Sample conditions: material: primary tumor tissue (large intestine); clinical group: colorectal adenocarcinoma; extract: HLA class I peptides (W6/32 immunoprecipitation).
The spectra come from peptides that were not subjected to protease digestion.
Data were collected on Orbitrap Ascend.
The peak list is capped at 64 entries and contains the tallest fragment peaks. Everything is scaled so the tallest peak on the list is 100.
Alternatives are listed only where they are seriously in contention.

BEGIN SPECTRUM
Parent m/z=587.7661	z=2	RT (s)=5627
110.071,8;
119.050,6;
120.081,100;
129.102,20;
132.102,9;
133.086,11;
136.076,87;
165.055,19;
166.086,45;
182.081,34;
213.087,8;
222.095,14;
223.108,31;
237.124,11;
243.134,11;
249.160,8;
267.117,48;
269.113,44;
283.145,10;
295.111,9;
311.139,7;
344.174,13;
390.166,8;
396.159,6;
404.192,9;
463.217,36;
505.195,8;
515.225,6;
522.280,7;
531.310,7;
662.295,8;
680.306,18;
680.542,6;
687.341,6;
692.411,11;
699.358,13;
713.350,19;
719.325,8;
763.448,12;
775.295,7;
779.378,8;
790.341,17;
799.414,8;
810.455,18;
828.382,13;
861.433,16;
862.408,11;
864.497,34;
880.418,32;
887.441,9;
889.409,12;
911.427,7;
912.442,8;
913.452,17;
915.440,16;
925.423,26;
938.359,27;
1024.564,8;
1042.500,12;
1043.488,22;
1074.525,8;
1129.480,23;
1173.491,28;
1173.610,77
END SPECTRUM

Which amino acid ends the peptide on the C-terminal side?
F, that is, phenylalanine.

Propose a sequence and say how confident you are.
MYTVFEHTF
Reliability: firm

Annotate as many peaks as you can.
166.086 is y1 | 404.192 is y3 | 267.117 is y4^2+ | 680.306 is y5 | 779.378 is y6 | 880.418 is y7 | 1043.488 is y8 | 295.111 is b2 | 396.159 is b3 | 515.225 is y4-H2O | 662.295 is y5-H2O | 862.408 is y7-H2O | 110.071 is Imm-H | 120.081 is Imm-F | 136.076 is Imm-Y

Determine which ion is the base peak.
m/z 120.081 is identified as Imm-F, representing the immonium ion of phenylalanine.